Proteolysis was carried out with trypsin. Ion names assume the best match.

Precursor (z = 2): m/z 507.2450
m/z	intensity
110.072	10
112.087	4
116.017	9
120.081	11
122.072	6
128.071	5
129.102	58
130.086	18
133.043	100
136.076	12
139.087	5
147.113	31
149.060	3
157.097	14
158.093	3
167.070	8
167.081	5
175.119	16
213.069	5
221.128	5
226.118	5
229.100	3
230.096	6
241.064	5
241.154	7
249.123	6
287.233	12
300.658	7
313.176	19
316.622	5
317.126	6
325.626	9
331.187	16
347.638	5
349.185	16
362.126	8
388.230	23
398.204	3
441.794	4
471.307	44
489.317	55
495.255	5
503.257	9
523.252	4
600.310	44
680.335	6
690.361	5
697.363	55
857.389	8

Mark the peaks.
175.119 y1+ +R
388.230 y3+ +NV
503.257 y4+ +D
600.310 y5+ +P
300.658 y5++
697.363 y6+ +P
349.185 y6++
857.389 y7+ +C[Carbamidomethyl]
157.097 b2+ +GV
317.126 b3+ +C[Carbamidomethyl]
158.093 y1-NH3+
680.335 y6-NH3+
139.087 b2-H2O+
129.102 a2+
523.252 int. PPDNV
112.087 R-NH3 immonium
133.043 C(cam) immonium

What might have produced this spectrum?
GVC[Carbamidomethyl]PPDNVR [confident]

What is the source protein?
WAP four-disulfide core domain protein 12 (Wfdc12, Q6IE40), residues 30 to 38.